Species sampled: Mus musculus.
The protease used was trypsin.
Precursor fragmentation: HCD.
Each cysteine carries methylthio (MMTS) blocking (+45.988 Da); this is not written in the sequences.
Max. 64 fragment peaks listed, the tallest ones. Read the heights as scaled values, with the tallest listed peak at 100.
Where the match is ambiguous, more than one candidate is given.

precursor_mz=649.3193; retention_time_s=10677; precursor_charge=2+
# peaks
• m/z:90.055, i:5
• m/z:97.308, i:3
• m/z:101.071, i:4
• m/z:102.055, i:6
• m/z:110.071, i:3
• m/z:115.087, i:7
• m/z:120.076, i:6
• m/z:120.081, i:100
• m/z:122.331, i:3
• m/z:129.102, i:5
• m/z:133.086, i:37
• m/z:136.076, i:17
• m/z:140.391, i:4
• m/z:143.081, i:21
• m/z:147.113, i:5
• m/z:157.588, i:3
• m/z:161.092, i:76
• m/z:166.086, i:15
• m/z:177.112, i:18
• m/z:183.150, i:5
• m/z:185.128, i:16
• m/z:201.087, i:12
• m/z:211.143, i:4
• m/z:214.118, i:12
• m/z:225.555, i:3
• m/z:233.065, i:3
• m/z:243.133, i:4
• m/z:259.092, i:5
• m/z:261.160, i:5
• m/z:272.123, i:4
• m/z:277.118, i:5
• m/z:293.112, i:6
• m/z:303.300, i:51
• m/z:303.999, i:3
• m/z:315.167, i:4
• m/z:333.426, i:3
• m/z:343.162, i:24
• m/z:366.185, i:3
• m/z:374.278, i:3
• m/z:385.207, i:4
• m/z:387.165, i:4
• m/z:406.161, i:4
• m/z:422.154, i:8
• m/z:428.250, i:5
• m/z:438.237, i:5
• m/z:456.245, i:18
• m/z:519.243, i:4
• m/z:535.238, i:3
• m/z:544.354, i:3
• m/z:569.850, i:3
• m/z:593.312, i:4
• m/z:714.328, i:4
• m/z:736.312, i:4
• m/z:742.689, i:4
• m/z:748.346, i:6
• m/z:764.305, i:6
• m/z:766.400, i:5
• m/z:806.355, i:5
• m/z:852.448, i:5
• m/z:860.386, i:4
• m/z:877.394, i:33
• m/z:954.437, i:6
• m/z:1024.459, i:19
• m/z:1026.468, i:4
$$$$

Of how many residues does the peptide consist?
The peptide is 12 residues long.

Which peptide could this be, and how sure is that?
AAAEIYEEFLAA 99%

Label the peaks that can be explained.
90.055 [y1], 161.092 [y2], 143.081 [b2], 214.118 [b3], 343.162 [b4], 456.245 [b5], 748.346 [b7], 877.394 [b8], 1024.459 [b9], 438.237 [b5-H2O], 115.087 [a2], 315.167 [a4], 428.250 [a5], 185.128 [int(LA)], 201.087 [int(AE)], 243.133 [int(EI)], 259.092 [int(EE)], 261.160 [int(FL)], 272.123 [int(AAE)], 277.118 [int(EF)], 293.112 [int(YE)], 385.207 [int(AAEI)], 406.161 [int(EEF)], 422.154 [int(YEE)], 519.243 [int(EEFL)], 535.238 [int(EIYE)], 102.055 [immonium E], 120.081 [immonium F], 136.076 [immonium Y]

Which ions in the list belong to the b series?
b2, b3, b4, b5, b7, b8 and b9.

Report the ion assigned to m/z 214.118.
The ion at m/z 214.118 is b3, corresponding to the first 3 residues (AAA), charge 1+.